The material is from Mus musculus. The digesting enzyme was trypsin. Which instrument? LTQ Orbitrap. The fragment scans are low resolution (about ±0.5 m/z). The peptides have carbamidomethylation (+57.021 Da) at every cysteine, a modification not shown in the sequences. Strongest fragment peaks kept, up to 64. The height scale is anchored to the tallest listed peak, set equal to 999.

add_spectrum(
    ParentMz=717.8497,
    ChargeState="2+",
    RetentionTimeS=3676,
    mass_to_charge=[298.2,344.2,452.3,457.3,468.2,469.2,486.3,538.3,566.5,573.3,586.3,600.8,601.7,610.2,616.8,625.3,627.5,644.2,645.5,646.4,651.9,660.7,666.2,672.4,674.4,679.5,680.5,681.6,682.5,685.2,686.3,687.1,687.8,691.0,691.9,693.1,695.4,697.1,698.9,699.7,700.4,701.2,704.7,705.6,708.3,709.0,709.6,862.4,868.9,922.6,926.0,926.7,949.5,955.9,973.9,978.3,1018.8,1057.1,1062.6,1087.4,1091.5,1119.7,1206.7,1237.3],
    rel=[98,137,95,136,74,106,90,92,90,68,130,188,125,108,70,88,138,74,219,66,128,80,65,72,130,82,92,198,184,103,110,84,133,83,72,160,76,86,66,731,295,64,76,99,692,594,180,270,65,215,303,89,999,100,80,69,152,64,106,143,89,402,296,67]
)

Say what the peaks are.
344.2 [y2+ +YR[Label:13C(6)]]; 457.3 [y3+ +L]; 586.3 [y4+ +E]; 862.4 [y6+ +FE]; 949.5 [y7+ +S]; 1062.6 [y8+ +L]; 1119.7 [y9+ +G]; 1206.7 [y10+ +S]; 660.7 [y11++ +N]; 486.3 [b5+]; 573.3 [b6+ +S]; 978.3 [b9+ +FEE]; 1091.5 [b10+ +L]; 468.2 [b5-H2O+]; 469.2 [b5-NH3+]; 709.0 [parent-H2O++]

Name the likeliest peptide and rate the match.
NNSGLSFEELYR[Label:13C(6)] 99%

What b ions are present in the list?
b5, b6, b9 and b10.

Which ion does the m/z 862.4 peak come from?
The peak at m/z 862.4 comes from y6+, that is, the last 6 residues (FEELYR), charge 1+.

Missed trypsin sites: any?
No missed cleavages.